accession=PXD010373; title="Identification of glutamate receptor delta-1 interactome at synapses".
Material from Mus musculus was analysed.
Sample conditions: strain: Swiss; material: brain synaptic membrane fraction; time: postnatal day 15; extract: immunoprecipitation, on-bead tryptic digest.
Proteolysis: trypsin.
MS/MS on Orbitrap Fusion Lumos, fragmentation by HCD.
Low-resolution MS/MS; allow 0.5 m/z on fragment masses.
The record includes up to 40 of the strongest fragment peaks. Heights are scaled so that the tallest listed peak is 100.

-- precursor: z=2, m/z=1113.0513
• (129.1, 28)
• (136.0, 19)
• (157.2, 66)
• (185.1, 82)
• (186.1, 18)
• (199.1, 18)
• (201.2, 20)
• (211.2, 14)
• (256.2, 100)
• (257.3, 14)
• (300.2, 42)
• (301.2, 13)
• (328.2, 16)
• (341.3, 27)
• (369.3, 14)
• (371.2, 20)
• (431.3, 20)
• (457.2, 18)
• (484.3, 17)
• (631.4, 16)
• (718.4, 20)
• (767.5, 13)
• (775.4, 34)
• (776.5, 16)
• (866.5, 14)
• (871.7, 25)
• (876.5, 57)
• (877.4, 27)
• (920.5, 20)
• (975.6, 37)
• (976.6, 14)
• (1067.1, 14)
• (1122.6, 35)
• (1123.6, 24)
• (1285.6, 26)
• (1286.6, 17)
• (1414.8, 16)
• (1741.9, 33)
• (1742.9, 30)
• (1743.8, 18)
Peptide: AIAIDPTEEYFVTGSAEGNIK
Confidence in the match: secure, 99%
Modifications: none; Calculated monoisotopic mass: 2224.0899 Da; Error: -0.9 ppm; Matched intensity: 75%; Bond coverage: 13 of 20; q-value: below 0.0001; Taxon: Mus musculus; Observed mass: 2224.088 Da; Residues the ladder does not order: A1-I2, P6-E8, A16-E17, G18-K21
Ion assignments:
y4 431.3
y6 631.4
y7 718.4
y8 775.4
y9 876.5
y10 975.6
y11 1122.6
y12 1285.6
y13 1414.8
y16 1741.9
y16^2 871.7
b2 185.1
b3 256.2
b4 369.3
b5 484.3
y1-H2O 129.1
a2 157.2
a4 341.3
immonium Y 136.0
y8 isotope 776.5
y9 isotope 877.4
y10 isotope 976.6
y11 isotope 1123.6
y12 isotope 1286.6
y16 isotope 1742.9